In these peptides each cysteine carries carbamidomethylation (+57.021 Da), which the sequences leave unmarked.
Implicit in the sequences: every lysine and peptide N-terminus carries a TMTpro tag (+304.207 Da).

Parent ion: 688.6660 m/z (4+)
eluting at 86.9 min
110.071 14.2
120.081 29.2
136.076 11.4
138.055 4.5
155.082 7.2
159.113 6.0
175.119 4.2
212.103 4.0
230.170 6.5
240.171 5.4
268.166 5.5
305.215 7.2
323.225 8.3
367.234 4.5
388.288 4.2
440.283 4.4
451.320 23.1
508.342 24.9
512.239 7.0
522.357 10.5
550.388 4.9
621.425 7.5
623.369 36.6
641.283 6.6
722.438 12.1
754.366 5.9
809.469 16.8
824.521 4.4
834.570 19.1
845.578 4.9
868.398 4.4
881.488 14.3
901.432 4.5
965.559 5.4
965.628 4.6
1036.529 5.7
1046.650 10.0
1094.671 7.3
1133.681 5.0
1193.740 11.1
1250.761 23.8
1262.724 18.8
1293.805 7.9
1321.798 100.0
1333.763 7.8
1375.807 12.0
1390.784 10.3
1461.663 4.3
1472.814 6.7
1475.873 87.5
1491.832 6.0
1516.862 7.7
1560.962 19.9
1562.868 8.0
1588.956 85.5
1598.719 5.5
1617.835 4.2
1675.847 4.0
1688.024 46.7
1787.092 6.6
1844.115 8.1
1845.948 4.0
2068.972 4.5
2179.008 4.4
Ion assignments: 451.320 is y(1) +K | 508.342 is y(2) +G | 623.369 is y(3) +D | 722.438 is y(4) +V | 809.469 is y(5) +S | 965.559 is y(7) +GV | 965.628 is b(3) +IKD | 1094.671 is b(4) +E | 1193.740 is b(5) +V | 1250.761 is b(6) +G | 1321.798 is b(7) +A | 1475.873 is b(9) +PG | 1588.956 is b(10) +I | 1688.024 is b(11) +V | 1787.092 is b(12) +V | 1844.115 is b(13) +G | 1293.805 is a(7) | 1560.962 is a(10) | 155.082 is int. PG | 268.166 is int. PGI | 367.234 is int. PGIV | 305.215 is cleaved tag
Best match: IKDEVGAPGIVVGVSVDGK
Chance of being right: 0.99
Competing matches: none
Calculated mass: 2750.6364 Da
Error: -0.5 ppm
Share of listed intensity explained: 63%
Taxon: Rattus norvegicus
Neutral mass: 2750.635 Da

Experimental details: This one is from Rattus norvegicus. Sample details: material: hippocampus; time: young adult (8 weeks old at start); tmt mix: ethanol gavage and water gavage rats; fraction: 7. For digestion, trypsin was used. Recorded on Q Exactive HF.